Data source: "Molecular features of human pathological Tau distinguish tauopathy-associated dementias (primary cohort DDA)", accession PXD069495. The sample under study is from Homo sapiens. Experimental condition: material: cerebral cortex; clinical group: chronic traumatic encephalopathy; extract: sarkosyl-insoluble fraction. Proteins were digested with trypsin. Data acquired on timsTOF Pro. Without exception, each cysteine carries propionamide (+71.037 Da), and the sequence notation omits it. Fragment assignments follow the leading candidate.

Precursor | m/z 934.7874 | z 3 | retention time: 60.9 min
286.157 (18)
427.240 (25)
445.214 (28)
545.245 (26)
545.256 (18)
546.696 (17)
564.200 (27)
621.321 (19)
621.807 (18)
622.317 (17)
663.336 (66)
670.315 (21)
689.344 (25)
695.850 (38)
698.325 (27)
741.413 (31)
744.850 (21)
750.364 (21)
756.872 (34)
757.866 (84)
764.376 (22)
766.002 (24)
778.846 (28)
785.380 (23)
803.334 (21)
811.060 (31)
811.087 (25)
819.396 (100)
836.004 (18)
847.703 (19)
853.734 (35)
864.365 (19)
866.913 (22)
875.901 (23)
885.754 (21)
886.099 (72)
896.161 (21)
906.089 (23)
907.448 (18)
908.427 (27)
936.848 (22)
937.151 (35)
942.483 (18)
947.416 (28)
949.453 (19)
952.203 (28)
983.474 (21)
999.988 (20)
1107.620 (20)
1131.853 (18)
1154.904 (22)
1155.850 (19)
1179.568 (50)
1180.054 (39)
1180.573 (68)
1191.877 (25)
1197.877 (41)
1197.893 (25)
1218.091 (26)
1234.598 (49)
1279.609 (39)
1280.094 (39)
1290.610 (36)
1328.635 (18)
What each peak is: 819.40 -> y9-H2O, 663.34 -> y7, 1179.57 -> y24++, 1279.61 -> y26++, 1290.61 -> y14, 756.87 -> b14++, 445.21 -> b4, 698.33 -> b13-H2O++, 785.38 -> b15++, 885.75 -> y27+++, 750.36 -> y8, 803.33 -> b7, 983.47 -> b19++, 907.45 -> y19++, 1328.64 -> b27++
Best candidate: FPEAPSCSVSISHVGPIADSSPASSSSK
Assignment confidence: 90%
Alternatives: none close
Elemental formula: C119H188N32O44S
Theoretical neutral mass: 2801.3178 Da
Precursor mass error: +8.1 ppm
Cleavages seen: 11 of 27
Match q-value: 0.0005
Protein match: PHD finger protein 24 (PHF24, Q9UPV7)
Residues: 328-355
Species: Homo sapiens
Neutral mass: 2801.340 Da